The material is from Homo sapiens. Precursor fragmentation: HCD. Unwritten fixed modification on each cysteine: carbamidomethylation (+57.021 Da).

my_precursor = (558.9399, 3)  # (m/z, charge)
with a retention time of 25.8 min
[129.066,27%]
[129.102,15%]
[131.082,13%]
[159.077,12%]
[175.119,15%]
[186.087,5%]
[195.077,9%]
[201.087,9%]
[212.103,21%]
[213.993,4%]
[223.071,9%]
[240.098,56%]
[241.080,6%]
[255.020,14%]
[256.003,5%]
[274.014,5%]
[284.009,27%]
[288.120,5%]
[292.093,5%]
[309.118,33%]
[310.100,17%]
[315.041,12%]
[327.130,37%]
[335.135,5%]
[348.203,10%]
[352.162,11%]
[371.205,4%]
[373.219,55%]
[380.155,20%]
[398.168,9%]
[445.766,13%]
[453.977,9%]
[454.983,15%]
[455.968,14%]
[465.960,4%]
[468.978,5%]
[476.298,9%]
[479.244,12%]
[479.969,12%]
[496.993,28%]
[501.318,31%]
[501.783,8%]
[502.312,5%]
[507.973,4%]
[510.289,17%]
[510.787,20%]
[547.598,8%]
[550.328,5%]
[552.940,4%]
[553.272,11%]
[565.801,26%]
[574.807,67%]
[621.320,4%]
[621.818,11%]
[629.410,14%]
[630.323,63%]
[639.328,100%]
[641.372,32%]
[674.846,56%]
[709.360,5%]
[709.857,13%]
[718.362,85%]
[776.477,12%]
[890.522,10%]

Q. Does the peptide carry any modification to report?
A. Yes. Reportable: cyclisation to pyroglutamate on the N-terminus.

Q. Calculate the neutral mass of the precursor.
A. The calculation (m/z − 1.00728) × 3 returns 1673.798 Da.

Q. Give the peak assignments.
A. int SA-CO = 131.08, int SA = 159.08, y1 = 175.12, int AE = 201.09, a2 = 212.10, b2-NH3 = 223.07, b2 = 240.10, int SAE = 288.12, b3-H2O = 309.12, b3-NH3 = 310.10, b3 = 327.13, y3 = 373.22, b4-H2O = 380.16, b4 = 398.17, y7^2 = 445.77, y12^3 = 479.24, y4 = 501.32, y8^2 = 510.29, y8^2 M+1 = 510.79, precursor-H2O^3 = 552.94, precursor-NH3^3 = 553.27, y9-H2O^2 = 565.80, y9^2 = 574.81, y5 = 629.41, y10-H2O^2 = 630.32, y10^2 = 639.33, y11^2 = 674.85, y12-H2O^2 = 709.36, y12-NH3^2 = 709.86, y12^2 = 718.36, y6 = 776.48, y7 = 890.52

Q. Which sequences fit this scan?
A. (pyro)-QQSAEEENFKKPTR [very high]